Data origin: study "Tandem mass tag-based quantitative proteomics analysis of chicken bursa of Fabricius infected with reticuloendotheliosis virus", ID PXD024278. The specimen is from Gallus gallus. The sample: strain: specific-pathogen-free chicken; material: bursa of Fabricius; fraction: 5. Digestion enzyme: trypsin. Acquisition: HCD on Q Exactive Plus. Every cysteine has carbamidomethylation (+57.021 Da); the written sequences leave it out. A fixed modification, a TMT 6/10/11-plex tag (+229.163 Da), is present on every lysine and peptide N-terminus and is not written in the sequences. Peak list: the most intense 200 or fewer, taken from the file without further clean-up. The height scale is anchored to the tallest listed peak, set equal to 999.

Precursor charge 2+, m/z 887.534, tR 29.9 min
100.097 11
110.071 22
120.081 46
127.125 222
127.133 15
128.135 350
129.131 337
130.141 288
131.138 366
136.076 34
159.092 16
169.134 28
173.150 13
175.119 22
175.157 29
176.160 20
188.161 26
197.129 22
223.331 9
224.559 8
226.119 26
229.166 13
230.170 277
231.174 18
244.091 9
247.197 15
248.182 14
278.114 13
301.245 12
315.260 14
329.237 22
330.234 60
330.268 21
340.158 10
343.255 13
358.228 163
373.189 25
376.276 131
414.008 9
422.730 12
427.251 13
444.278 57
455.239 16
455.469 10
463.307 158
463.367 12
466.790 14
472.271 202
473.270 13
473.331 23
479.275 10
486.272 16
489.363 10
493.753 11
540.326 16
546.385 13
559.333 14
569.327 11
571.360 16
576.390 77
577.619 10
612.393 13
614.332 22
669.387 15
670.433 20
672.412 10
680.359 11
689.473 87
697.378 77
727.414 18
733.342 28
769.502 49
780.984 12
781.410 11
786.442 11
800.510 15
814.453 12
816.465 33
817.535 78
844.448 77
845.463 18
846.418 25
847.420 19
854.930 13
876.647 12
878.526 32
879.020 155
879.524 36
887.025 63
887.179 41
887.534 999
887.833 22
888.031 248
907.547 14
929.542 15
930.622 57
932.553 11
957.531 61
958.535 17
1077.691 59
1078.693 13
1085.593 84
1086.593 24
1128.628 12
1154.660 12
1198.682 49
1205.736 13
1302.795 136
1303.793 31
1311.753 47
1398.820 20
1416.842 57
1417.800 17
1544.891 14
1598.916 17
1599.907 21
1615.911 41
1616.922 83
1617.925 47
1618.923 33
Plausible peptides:
* QNPQFLQLISK (prob. 99%)
Mods: only the fixed ones | Backbone bonds with an ion: 10 of 10 | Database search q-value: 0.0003 | Protein: Mediator of RNA polymerase II transcription subunit 17 (MED17, F1NY10) | Species: Gallus gallus | Neutral mass: 1773.053 Da
Fragment assignments: y1 at 376.276 | y2 at 463.307 | y3 at 576.390 | y4 at 689.473 | y5 at 817.535 | y6 at 930.622 | y7 at 1077.691 | y8 at 1205.736 | y9 at 1302.795 | y10 at 1416.842 | b1 at 358.228 | b2 at 472.271 | b3 at 569.327 | b4 at 697.378 | b5 at 844.448 | b6 at 957.531 | b7 at 1085.593 | b8 at 1198.682 | b9 at 1311.753 | y5-NH3 at 800.510 | b2-NH3 at 455.239 | b4-NH3 at 680.359 | a1 at 330.234 | a2 at 444.278 | a4 at 669.387 | a6 at 929.542 | precursor-H2O 2+ at 878.526 | precursor-NH3 2+ at 879.020 | precursor 2+ at 887.534 | int PQ at 226.119 | int NPQ at 340.158 | int PQF at 373.189 | int PQFL at 486.272 | int PQFLQ at 614.332 | int PQFLQL at 727.414 | imm(F) at 120.081 | tag ion at 230.170 | tag reporter at 127.125 | tag reporter at 127.133 | tag reporter at 128.135 | tag reporter at 129.131 | tag reporter at 130.141 | tag reporter at 131.138 | tag ion isotope at 231.174 | b2 isotope at 473.270 | precursor-NH3 2+ isotope at 879.524 | precursor 2+ isotope at 888.031 | b6 isotope at 958.535 | y7 isotope at 1078.693 | b7 isotope at 1086.593 | y9 isotope at 1303.793